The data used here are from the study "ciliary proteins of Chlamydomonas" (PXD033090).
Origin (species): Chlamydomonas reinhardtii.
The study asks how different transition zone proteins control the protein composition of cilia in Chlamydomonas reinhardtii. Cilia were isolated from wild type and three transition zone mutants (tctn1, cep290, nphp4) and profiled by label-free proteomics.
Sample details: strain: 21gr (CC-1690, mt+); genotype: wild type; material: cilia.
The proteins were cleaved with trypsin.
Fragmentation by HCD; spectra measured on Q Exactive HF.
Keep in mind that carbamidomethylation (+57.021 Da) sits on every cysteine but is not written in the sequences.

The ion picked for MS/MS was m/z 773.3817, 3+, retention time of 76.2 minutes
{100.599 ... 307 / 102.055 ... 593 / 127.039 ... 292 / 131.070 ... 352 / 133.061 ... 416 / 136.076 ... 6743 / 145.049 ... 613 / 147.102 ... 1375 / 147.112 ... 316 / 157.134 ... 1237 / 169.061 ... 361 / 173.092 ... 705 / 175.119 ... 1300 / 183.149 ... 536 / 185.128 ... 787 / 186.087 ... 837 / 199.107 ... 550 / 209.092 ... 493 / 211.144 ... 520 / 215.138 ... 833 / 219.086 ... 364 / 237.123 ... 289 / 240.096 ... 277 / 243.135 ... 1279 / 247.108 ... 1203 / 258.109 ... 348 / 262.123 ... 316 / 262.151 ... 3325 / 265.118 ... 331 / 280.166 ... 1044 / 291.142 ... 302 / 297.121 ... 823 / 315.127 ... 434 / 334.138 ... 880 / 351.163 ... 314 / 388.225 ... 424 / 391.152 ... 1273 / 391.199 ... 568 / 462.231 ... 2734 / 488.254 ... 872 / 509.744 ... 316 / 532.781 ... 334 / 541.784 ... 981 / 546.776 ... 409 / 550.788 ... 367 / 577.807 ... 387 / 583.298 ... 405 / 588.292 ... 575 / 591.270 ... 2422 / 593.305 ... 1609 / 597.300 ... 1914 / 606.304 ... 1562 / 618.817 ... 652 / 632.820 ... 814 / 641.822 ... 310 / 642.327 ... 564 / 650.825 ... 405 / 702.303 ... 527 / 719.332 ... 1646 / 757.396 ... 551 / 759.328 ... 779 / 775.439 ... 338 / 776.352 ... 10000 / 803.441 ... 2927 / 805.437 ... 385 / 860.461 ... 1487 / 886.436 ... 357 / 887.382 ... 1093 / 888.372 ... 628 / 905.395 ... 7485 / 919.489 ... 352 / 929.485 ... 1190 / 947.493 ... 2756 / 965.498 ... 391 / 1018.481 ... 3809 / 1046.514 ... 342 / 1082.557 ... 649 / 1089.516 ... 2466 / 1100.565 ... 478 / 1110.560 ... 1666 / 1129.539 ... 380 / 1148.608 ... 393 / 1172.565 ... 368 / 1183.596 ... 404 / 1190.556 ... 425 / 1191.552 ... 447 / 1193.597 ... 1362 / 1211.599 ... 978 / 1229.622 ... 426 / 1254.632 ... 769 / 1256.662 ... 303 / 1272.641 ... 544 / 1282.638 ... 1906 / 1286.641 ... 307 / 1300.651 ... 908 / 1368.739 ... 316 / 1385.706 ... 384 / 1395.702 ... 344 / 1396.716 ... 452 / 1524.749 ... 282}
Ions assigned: 175.119 -> y1+, 262.151 -> y2+, 462.231 -> y4+, 591.270 -> y5+, 719.332 -> y6+, 776.352 -> y7+, 905.395 -> y8+, 1018.481 -> y9+, 509.744 -> y9++, 1089.516 -> y10+, 1190.556 -> y11+, 1046.514 -> y19++, 965.498 -> b9+, 1229.622 -> b11+, 1300.651 -> b12+, 650.825 -> b12++, 702.303 -> y6-NH3+, 351.163 -> y6-H2O++, 759.328 -> y7-NH3+, 887.382 -> y8-H2O+, 888.372 -> y8-NH3+, 209.092 -> b2-H2O+, 593.305 -> b5-H2O+, 803.441 -> b7-H2O+, 860.461 -> b8-H2O+, 947.493 -> b9-H2O+, 1110.560 -> b10-H2O+, 1211.599 -> b11-H2O+, 606.304 -> b11-H2O++, 1282.638 -> b12-H2O+, 641.822 -> b12-H2O++, 1396.716 -> b13-NH3+, 102.055 -> a1+, 199.107 -> a2+, 157.134 -> internal AL-CO, 173.092 -> internal TA, 183.149 -> internal PI-CO, 185.128 -> internal AL, 186.087 -> internal GQ, 211.144 -> internal PI, 215.138 -> internal LE-CO, 237.123 -> internal YT-CO, 240.096 -> internal QE-H2O, 243.135 -> internal LE, 247.108 -> internal YT-H2O, 258.109 -> internal QE, 265.118 -> internal YT, 297.121 -> internal EGQ-H2O, 315.127 -> internal EGQ, 136.076 -> Imm-Y, 1191.552 -> y11+ isotope
Proposed sequence: EPVERPIGSYTALEGQEAESR
Estimated confidence: 0.99
Modified residues: none
Mass error: +2.0 ppm